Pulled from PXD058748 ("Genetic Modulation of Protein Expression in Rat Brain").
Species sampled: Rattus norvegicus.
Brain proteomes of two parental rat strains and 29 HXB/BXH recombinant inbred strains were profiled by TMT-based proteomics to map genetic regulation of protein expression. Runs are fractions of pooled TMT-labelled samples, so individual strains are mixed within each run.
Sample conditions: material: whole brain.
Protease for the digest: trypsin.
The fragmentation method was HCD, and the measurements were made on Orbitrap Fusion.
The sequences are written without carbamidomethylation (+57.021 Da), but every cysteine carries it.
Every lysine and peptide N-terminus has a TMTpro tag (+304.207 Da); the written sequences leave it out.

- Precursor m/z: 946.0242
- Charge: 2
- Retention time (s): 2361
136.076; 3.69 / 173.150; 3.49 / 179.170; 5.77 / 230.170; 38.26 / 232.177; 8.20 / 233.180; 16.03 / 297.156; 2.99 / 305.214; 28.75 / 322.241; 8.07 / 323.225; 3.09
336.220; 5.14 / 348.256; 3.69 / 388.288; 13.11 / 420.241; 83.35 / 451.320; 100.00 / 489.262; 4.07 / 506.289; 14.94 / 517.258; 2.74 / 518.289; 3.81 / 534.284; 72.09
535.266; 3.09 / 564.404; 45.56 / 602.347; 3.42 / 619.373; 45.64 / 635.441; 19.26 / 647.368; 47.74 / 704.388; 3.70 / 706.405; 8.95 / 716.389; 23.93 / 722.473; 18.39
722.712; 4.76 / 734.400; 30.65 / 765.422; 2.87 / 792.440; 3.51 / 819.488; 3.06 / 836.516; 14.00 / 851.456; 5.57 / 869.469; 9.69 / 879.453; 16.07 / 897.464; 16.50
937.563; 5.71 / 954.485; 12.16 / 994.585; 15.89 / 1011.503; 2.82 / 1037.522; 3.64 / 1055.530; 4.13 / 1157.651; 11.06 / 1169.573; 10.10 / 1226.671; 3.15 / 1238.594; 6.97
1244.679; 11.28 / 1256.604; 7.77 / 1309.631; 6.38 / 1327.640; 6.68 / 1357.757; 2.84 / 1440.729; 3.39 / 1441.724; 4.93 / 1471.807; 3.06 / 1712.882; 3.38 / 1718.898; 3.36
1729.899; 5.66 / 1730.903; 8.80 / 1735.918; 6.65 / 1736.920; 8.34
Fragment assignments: imm(Y) at 136.076; cleaved tag at 305.214; b1 at 420.241; y1 at 451.320; a2 at 506.289; b2-NH3 at 517.258; b2 at 534.284; y2 at 564.404; a3 at 619.373; y3 at 635.441; b3 at 647.368; a4 at 706.405; b4-H2O at 716.389; y4 at 722.473; b4 at 734.400; y5-NH3 at 819.488; y5 at 836.516; a5 at 869.469; b5-H2O at 879.453; b5 at 897.464; y6 at 937.563; b6 at 954.485; y7 at 994.585; b7-H2O at 1037.522; b7 at 1055.530; y8 at 1157.651; b8 at 1169.573; y9-H2O at 1226.671; b9-H2O at 1238.594; y9 at 1244.679; b9 at 1256.604; b10-H2O at 1309.631; b10 at 1327.640; y10 at 1357.757; b11 at 1440.729; b11 iso1 at 1441.724; y11 at 1471.807
Proposed peptides:
1) DNISYGTNSALK (confident, 99%)
Modifications: only the fixed ones; Formula: C70[13C]14H137N17[15N]4O27; Share of listed intensity explained: 80%; Protein: Protein FAM81A (Fam81a, D4A7T8); Order taken from the database: none